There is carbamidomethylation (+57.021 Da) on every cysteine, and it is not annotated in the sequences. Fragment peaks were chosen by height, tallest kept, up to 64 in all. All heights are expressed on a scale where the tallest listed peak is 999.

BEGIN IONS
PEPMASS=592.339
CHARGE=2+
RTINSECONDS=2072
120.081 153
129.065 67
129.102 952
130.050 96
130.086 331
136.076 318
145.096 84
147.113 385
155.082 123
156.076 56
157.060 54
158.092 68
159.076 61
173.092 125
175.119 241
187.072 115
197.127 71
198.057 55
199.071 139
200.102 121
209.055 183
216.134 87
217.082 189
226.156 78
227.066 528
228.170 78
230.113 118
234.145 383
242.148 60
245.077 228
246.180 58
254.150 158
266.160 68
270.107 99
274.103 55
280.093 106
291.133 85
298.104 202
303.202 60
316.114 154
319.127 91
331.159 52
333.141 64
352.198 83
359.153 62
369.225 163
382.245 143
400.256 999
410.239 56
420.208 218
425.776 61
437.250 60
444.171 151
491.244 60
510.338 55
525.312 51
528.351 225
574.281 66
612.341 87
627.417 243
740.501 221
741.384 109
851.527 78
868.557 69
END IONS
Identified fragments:
- y_1, 147.113
- y_2, 246.180
- y_3, 303.202
- y_4, 400.256
- y_5, 528.351
- y_6, 627.417
- y_7, 740.501
- y_8, 868.557
- b_2, 245.077
- b_3, 316.114
- b_4, 444.171
- y_1-H2O, 129.102
- y_1-NH3, 130.086
- y_2-H2O, 228.170
- y_4-H2O, 382.245
- y_8-NH3, 851.527
- b_2-H2O, 227.066
- b_3-H2O, 298.104
- a_1, 130.050
- a_2, 217.082
- PG internal, 155.082
- SA internal, 159.076
- AQ internal, 200.102
- KP internal, 226.156
- QI internal, 242.148
- PGV internal, 254.150
Proposed sequence: [Acetyl]-DSAQIVKPGVK
Confidence: 90%
Mods: acetylation on the N-terminus | Elemental formula: C52H90N14O17 | Calculated mass: 1182.6608 Da | Matched intensity: 60% | Bonds covered: 9 of 10 | Protein: ABC transporter, periplasmic substrate-binding protein (TDE_0386, Q73QQ7) | Residues: 291-301 | Protein's organism: Treponema denticola

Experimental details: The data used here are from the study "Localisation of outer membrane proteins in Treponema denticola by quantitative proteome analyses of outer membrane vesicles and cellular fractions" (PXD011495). The specimen is from Treponema denticola ATCC 35405. Sample details: strain: ATCC 35405. The proteins were cleaved with trypsin. Tandem mass spectra were obtained on Q Exactive.